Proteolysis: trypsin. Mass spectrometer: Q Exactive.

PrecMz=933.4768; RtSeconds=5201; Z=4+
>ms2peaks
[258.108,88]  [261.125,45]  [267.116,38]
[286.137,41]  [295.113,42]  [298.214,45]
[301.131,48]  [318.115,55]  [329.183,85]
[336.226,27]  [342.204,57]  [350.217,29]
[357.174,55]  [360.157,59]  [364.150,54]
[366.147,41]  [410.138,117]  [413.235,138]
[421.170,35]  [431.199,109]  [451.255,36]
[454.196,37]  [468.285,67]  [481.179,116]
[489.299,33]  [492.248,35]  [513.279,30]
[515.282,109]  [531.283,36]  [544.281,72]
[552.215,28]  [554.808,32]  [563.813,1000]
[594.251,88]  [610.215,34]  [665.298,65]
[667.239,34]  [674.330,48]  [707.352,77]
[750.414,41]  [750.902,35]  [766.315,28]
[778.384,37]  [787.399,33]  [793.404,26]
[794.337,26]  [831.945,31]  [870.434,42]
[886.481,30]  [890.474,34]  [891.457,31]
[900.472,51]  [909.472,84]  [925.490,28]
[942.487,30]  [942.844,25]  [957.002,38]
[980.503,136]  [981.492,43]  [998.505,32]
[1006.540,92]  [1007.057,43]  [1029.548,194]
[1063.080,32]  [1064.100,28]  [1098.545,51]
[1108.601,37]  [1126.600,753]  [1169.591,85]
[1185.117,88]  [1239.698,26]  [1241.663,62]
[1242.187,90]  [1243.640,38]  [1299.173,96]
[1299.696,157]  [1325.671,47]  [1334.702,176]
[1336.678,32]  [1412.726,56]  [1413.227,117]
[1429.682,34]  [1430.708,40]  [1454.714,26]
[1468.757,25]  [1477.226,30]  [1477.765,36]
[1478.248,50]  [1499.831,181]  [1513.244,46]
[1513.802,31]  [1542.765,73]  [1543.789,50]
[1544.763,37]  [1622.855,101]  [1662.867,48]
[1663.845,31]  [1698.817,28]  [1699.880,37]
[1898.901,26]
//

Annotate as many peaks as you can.
258.108 internal AEG
261.125 internal YP
286.137 internal EGV
298.214 b3
301.131 internal HY
329.183 internal KEA
342.204 internal LID
350.217 internal VLH
357.174 internal AEGV
360.157 internal IDM
364.150 internal YAE
366.147 internal MYA
410.138 internal DMY
413.235 b4
421.170 internal YAEG
489.299 y5
513.279 internal VLHY
515.282 y10^2
544.281 b5
554.808 y11-H2O^2
563.813 y11^2
707.352 b6
750.414 y14^2
778.384 b7
831.945 y15^2
891.457 y16-H2O^2
900.472 y16^2
957.002 y17^2
1006.540 y18^2
1029.548 y10
1063.080 y19^2
1108.601 y11-H2O
1126.600 y11
1185.117 y21^2
1239.698 y12
1241.663 y22^2
1299.173 y23^2
1325.671 y24-H2O^2
1334.702 y24^2
1412.726 y26^2
1413.227 y26^2+i
1468.757 y27-NH3^2
1499.831 y14
1662.867 y15

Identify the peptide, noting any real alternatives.
ALIDMYAEGVADLDEIVLHYPYIPPGEKEASLAK 99%

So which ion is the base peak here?
m/z 563.813 is due to y11^2, that is, the last 11 residues (PPGEKEASLAK), charge 2+.

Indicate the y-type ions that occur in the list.
y5, y10, y11, y12, y14, y15, y16, y17, y18, y19, y21, y22, y23, y24 and y26.